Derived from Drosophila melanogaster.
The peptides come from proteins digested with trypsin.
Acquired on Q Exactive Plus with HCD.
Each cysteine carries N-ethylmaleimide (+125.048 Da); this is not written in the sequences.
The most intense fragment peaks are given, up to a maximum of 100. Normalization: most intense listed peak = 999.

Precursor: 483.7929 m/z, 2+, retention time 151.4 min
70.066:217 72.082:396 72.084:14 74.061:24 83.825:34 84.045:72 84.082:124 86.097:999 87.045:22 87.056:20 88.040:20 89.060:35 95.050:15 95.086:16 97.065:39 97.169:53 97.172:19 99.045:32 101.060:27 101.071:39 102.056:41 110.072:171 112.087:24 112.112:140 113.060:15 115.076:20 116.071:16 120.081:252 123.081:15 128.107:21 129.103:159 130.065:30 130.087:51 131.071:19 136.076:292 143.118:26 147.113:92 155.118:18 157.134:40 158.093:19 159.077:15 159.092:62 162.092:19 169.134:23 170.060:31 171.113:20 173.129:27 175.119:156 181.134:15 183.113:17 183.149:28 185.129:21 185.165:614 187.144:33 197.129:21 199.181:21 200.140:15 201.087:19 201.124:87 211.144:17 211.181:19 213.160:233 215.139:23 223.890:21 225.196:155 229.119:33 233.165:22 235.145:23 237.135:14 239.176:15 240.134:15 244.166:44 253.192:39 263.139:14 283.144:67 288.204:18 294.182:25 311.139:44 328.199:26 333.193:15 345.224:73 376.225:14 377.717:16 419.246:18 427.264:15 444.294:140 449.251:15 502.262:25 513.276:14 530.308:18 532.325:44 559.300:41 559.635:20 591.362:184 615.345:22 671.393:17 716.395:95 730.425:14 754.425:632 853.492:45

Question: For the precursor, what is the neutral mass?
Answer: 965.571 Da = 2 × (m/z − 1.00728).

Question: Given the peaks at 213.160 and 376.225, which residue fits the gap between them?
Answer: gap=163.065; residue=tyrosine (Y); residue mass=163.063

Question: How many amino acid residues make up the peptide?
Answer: 8 residues long.

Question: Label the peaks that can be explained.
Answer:
72.082 V immonium
86.097 L/I immonium
112.087 R-NH3 immonium
120.081 F immonium
136.076 Y immonium
143.118 internal-GL-CO
158.093 y(1)-NH3
171.113 internal-GL
175.119 y(1)
185.165 a(2)
213.160 b(2)
235.145 internal-VY-CO
263.139 internal-VY
283.144 internal-YF-CO
288.204 y(2)
311.139 internal-YF
328.199 y(3)-NH3
345.224 y(3)
376.225 b(3)
377.717 y(6)²⁺
427.264 y(4)-NH3
444.294 y(4)
591.362 y(5)
754.425 y(6)
853.492 y(7)

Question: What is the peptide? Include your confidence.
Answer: LVYFVGLR (prob. 99%)

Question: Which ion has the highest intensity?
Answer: At m/z 86.097: L/I immonium, corresponding to the immonium ion of leucine or isoleucine.

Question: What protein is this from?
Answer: Uncharacterized protein, isoform D (Dmel\CG3744, Q9VC19), residues 751 to 758; the same sequence is also encoded elsewhere (other genes: 1).

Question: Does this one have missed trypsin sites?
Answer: No, none.

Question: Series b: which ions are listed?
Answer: b2 and b3.